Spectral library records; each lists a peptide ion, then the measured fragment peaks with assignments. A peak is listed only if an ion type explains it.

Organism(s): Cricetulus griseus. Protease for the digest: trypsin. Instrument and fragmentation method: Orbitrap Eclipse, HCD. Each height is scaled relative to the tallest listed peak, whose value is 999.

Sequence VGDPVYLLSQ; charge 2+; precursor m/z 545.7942
129.102	46	a2
130.050	206	y1-NH3
136.076	100	Imm-Y
147.077	604	y1
169.134	122	int. PV-CO
197.129	157	int. PV
199.181	48	int. LL-CO
201.124	54	int. LS
216.098	115	y2-H2O
217.082	228	y2-NH3
227.176	49	int. LL
234.109	999	y2
272.124	118	b3
277.155	130	int. YL
329.183	72	y3-H2O
347.193	188	y3
360.192	232	int. PVY
369.177	95	b4
390.240	58	int. YLL
460.277	109	y4
468.246	167	b5
473.276	214	int. PVYL
586.361	115	int. PVYLL
623.340	65	y5
631.309	212	b6
744.393	216	b7
857.476	95	b8
Conf.: 99%

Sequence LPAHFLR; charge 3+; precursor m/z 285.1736
110.071	999	Imm-H
112.087	65	Imm-R-NH3
120.081	182	Imm-F
141.102	333	int. PA-CO
158.092	89	y1-NH3
169.097	88	int. PA
175.119	584	y1
181.109	98	int. AH-CO
209.103	342	int. AH
233.165	140	int. FL-CO
261.160	75	int. FL
271.177	78	y2-NH3
288.203	263	y2
306.156	63	int. PAH
322.188	136	y5(2+)
356.172	181	int. AHF
418.245	94	y3-NH3
435.272	881	y3
555.304	59	y4-NH3
572.331	433	y4
643.367	428	y5
Conf.: 99%

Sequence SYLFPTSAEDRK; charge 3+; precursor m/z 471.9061
129.102	110	y1-H2O
136.076	190	Imm-Y
147.113	60	y1
171.113	79	int. PT-CO
199.108	70	int. PT
223.108	999	a2
233.165	198	int. LF-CO
251.103	241	b2
261.160	60	int. LF
303.215	65	y2
364.188	54	b3
403.705	50	y7(2+)
418.242	43	y3
443.226	69	y8-H2O(2+)
452.231	857	y8(2+)
525.766	234	y9(2+)
547.285	58	y4
618.322	75	y5
705.353	291	y6
806.401	241	y7
903.453	383	y8
Conf.: 99%